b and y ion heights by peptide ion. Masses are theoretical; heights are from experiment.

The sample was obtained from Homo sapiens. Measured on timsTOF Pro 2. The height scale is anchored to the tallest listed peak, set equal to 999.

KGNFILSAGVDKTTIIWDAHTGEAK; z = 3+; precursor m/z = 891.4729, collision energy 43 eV
447.235 669 b4
505.262 645 y5
560.319 730 b5
564.278 553 y10^2+
642.321 676 y6
666.370 738 b13^2+
673.403 615 b6
713.358 768 y7
716.893 938 b14^2+
721.867 945 y13^2+
760.435 538 b7
773.435 515 b15^2+
785.915 515 y14^2+
828.385 822 y8
829.977 653 b16^2+
831.472 392 b8
888.494 453 b9
892.963 415 y16^2+
921.473 584 y17^2+
923.017 507 b17^2+
956.992 546 y18^2+
980.531 446 b18^2+
987.562 999 b10
1000.508 522 y19^2+
1014.464 638 y9
1084.579 561 b20^2+
1102.589 261 b11
1113.592 154 y21^2+
1127.548 446 y10
1187.126 384 y22^2+
1228.134 461 b23^2+
1240.632 507 y11
1442.727 200 y13

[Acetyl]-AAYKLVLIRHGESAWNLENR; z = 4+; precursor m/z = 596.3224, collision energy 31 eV
418.204 554 y3
451.728 871 y7^2+
476.250 317 b4
531.289 554 y4
589.334 419 b5
604.369 607 b10^2+
632.880 446 b11^2+
645.331 999 y5
688.403 385 b6
697.401 661 b12^2+
740.917 736 b13^2+
776.436 675 b14^2+
801.487 405 b7
831.411 655 y6
869.475 682 b15^2+
914.571 338 b8
926.497 648 b16^2+
989.480 412 y8
1070.672 189 b9

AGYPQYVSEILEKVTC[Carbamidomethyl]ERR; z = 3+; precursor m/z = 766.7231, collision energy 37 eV
292.129 787 b3
680.304 928 b6
716.882 535 y11^2+
760.398 614 y12^2+
891.464 991 y14^2+
955.494 488 y15^2+
1004.020 999 y16^2+

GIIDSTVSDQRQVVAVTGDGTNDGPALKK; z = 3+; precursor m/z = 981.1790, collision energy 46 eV
275.208 524 y2
284.197 335 b3
486.256 265 b5
556.382 245 y5
586.799 999 y12^2+
613.403 168 y6
637.323 496 y13^2+
686.372 747 b7
686.857 580 y14^2+
700.362 713 b13^2+
722.376 789 y15^2+
728.430 636 y7
749.897 866 b14^2+
773.404 510 b8
785.415 692 b15^2+
834.949 426 b16^2+
842.473 349 y8
888.431 475 b9
943.521 398 y9
963.524 873 y19^2+
1000.542 307 y10
1115.569 384 y11
1128.583 482 y22^2+
1165.067 468 b23^2+
1172.591 147 y12
1178.117 650 y23^2+
1193.578 440 b24^2+
1228.641 692 y24^2+
1273.638 412 y13
1329.670 705 y26^2+
1334.165 405 b27^2+
1372.707 168 y14
1386.212 566 y27^2+
1442.754 175 y28^2+
1443.744 335 y15
1498.786 77 b14

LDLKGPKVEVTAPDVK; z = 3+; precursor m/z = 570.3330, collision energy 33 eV
246.181 468 y2
342.202 482 b3
361.208 446 y3
376.737 971 b7^2+
458.261 340 y4
470.297 489 b4
490.792 602 b9^2+
527.319 723 b5
529.298 631 y5
540.327 617 b10^2+
590.850 999 b11^2+
591.840 581 y11^2+
620.351 673 y12^2+
626.369 730 b12^2+
630.346 361 y6
684.398 602 y13^2+
729.414 659 y7
732.409 800 b14^2+
740.940 971 y14^2+
752.466 333 b7
798.454 694 y15^2+
851.535 163 b8
858.457 638 y8
957.525 340 y9
980.578 453 b9
1079.646 64 b10
1085.620 376 y10
1251.731 64 b12

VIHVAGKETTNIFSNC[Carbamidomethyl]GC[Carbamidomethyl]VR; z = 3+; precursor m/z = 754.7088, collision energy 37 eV
350.219 414 b3
434.218 601 y3
449.287 544 b4
468.269 699 b9^2+
491.239 244 y4
500.210 382 y8^2+
518.793 999 b10^2+
575.814 641 b11^2+
632.356 837 b12^2+
651.270 422 y5
705.441 414 b7
705.891 528 b13^2+
749.407 414 b14^2+
765.313 495 y6
843.390 634 y14^2+
852.345 325 y7
907.420 845 y16^2+
935.531 495 b9
956.954 398 y17^2+
999.414 682 y8
1025.483 463 y18^2+
1036.579 495 b10
1044.504 398 b19^2+
1112.498 284 y9
1226.541 414 y10
1263.706 292 b12
1428.636 374 y12

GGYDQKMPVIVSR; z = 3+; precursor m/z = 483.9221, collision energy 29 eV
361.219 557 y3
474.303 663 y4
573.372 637 y5
670.425 999 y6
780.334 592 b7
801.465 628 y7

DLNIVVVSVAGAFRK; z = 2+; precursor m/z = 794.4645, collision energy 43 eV
303.214 320 y2
343.161 402 b3
450.282 222 y3
456.245 878 b4
521.319 414 y4
555.314 261 b5
578.341 261 y5
649.378 566 y6
654.382 304 b6
748.446 640 y7
753.451 285 b7
835.478 999 y8
840.483 418 b8
934.547 300 y9
1033.615 359 y10
1132.684 507 y11
1245.768 347 y12

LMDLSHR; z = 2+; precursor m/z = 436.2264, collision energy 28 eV
312.178 480 y2
360.159 486 b3
399.210 307 y3
512.294 447 y4
627.321 999 y5
758.361 603 y6

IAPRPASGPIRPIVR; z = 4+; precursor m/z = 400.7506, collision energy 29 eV
484.324 999 y4
497.811 695 y9^2+
533.330 304 y10^2+
581.856 825 y11^2+
606.372 290 b6
607.362 449 b12^2+
847.478 615 b9
1065.653 420 y10